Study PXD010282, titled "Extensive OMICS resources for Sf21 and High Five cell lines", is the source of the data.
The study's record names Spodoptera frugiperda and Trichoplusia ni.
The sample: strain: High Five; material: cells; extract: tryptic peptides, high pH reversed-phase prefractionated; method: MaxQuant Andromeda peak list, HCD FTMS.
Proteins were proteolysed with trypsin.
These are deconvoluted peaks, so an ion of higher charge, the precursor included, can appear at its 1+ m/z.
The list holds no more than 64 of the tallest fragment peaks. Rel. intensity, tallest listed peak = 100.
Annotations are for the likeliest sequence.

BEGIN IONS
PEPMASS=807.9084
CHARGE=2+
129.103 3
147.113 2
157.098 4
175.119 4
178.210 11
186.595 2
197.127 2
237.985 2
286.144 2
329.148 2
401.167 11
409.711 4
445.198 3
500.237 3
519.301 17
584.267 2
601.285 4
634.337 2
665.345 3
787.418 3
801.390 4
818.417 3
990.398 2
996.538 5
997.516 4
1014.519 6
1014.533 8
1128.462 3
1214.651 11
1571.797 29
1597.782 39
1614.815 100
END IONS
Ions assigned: 129.10: a1 | 157.10: b1 | 175.12: y1 | 286.14: b2 | 401.17: b3 | 409.71: y7++ | 445.20: internal-EDVT | 500.24: b4 | 519.30: y4 | 601.29: b5 | 665.35: y12++ | 801.39: y7-NH3 | 818.42: y7 | 997.52: y9-NH3 | 1014.53: y9 | 1214.65: y11 | 1614.82: p
Assignment: [+43.0058]-IEDVTPVPSDSTRR
Est. probability: 90%
Mods: carbamylation on the N-terminus; Molecular formula: C66H111N21O26; Calculated monoisotopic mass: 1613.8009 Da; Precursor error: +0.8 ppm; Explained intensity: 63%; Cleavages seen: 8 of 13; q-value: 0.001; Residues the ladder does not order: P6-V7, P8-D10, S11-R13